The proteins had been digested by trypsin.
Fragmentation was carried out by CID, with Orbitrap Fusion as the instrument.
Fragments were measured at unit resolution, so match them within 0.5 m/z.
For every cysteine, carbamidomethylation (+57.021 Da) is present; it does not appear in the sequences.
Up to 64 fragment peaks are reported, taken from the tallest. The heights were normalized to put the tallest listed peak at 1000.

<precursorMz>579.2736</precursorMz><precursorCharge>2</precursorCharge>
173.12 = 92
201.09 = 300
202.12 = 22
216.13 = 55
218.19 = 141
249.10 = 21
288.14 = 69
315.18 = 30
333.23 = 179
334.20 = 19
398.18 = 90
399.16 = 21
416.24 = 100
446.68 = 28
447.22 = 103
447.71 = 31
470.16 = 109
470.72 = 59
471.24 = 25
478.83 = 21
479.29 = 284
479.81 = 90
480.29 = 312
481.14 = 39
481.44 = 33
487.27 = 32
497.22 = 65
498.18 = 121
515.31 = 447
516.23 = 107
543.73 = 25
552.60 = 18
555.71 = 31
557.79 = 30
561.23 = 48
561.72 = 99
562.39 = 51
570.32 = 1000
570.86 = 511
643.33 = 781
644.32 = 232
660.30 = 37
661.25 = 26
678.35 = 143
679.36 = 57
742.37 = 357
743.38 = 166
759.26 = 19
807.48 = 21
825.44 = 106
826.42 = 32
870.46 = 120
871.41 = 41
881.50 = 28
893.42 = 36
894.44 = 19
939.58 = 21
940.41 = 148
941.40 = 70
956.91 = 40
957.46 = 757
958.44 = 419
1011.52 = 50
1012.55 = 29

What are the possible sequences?
  AESQVYFDAK (confident)

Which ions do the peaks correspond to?
218.19 -> y2, 333.23 -> y3, 480.29 -> y4, 643.33 -> y5, 742.37 -> y6, 870.46 -> y7, 957.46 -> y8, 479.29 -> y8++, 201.09 -> b2, 288.14 -> b3, 416.24 -> b4, 515.31 -> b5, 678.35 -> b6, 825.44 -> b7, 940.41 -> b8, 1011.52 -> b9, 315.18 -> y3-H2O, 939.58 -> y8-H2O, 398.18 -> b4-H2O, 497.22 -> b5-H2O, 498.18 -> b5-NH3, 660.30 -> b6-H2O, 807.48 -> b7-H2O, 173.12 -> a2, 487.27 -> a5, 570.32 -> prec-H2O++, 481.14 -> y4 isotope, 516.23 -> b5 isotope, 644.32 -> y5 isotope, 679.36 -> b6 isotope, 743.38 -> y6 isotope, 826.42 -> b7 isotope, 871.41 -> y7 isotope, 941.40 -> b8 isotope, 958.44 -> y8 isotope, 1012.55 -> b9 isotope